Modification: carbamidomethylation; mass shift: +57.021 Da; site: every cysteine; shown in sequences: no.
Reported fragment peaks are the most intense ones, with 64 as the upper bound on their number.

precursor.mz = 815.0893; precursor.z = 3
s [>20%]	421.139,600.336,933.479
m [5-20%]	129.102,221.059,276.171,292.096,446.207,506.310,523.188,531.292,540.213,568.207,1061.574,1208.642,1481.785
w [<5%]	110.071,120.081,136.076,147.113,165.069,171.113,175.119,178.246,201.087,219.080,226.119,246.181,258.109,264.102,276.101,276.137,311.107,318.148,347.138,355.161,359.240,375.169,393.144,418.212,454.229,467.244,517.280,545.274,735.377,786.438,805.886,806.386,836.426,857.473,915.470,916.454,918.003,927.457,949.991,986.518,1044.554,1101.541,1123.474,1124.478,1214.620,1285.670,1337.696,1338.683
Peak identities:
129.10,y1-H2O
147.11,y1
171.11,b2
246.18,y2
318.15,b3
418.21,a4
446.21,b4
517.28,a5
545.27,b5
600.34,y5
786.44,y7
857.47,y8
918.00,y18-CH4SO 2+
949.99,y18 2+
986.52,y9
1101.54,y10
1214.62,y11
1285.67,y12
1481.79,y14
Plausible peptides:
#1 VAM[Oxidation]QVAAM[Oxidation]KPVALDEASVPQEVK (confidence 0.99)
Elemental formula: C105H179N27O35S2 | Calculated mass: 2442.2498 Da | Precursor mass error: -1.5 ppm | Cleavages seen: 14 of 22 | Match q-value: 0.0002 | From protein: Elongation factor Ts (tsf, A0AAD1BI84) | Protein positions: 183-205 | Organism: Prevotella intermedia | Precursor neutral mass: 2442.246 Da

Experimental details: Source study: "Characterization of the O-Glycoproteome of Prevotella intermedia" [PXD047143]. Biological source: Prevotella intermedia ATCC 25611 = DSM 20706. Sample conditions: strain: ATCC 25611. Proteins were digested with trypsin. Instrument for these spectra: Orbitrap Fusion Lumos.